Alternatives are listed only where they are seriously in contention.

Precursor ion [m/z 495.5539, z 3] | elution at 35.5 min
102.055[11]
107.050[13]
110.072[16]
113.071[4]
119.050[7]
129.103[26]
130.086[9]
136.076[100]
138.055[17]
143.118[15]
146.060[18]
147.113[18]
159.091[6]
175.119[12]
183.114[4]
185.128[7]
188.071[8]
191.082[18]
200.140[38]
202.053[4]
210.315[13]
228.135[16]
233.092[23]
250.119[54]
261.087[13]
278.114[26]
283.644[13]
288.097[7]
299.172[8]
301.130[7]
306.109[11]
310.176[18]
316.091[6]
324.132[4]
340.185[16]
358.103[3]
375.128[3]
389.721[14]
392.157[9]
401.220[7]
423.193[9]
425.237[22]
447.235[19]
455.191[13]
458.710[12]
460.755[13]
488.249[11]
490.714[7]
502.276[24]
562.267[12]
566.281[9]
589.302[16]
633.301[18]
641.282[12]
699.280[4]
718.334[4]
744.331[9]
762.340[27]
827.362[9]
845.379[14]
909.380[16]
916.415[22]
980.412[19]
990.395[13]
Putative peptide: NYNLAM(+15.99)EADHYK
Probability: 99%
Lower-ranked matches: none close
Modifications: oxidation on M6 | Elemental formula: C64H93N17O22S | Error: -0.2 ppm | Share of listed intensity explained: 61% | Cleavages seen: 10 of 11
Peak assignments:
mz,ion
136.076,immonium Y
250.119,a_2
200.140,internal NL-CO
762.340,y_6
129.103,y_1-H2O
278.114,b_2
916.415,y_8-CH4SO
980.412,y_8
447.235,y_3
310.176,y_2
633.301,y_5
147.113,y_1
228.135,internal NL
909.380,y_7
110.072,immonium H
845.379,y_7-CH4SO
455.191,y_7++
261.087,b_2-NH3
458.710,y_8-CH4SO++
562.267,y_4
102.055,immonium E
744.331,y_6-H2O
423.193,y_7-CH4SO++
392.157,b_3
130.086,y_1-NH3
299.172,internal NLA
301.130,internal HY
185.128,internal LA
490.714,y_8++
324.132,internal ADH
375.128,b_3-NH3

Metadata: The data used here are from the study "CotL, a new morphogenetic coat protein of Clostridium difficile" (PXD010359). The material is from Clostridioides difficile 630. The sample: strain: 630; material: spores; extract: total spore proteins, urea 8 M. The protein sample was treated with trypsin for digestion. Instrument: Q Exactive HF, HCD.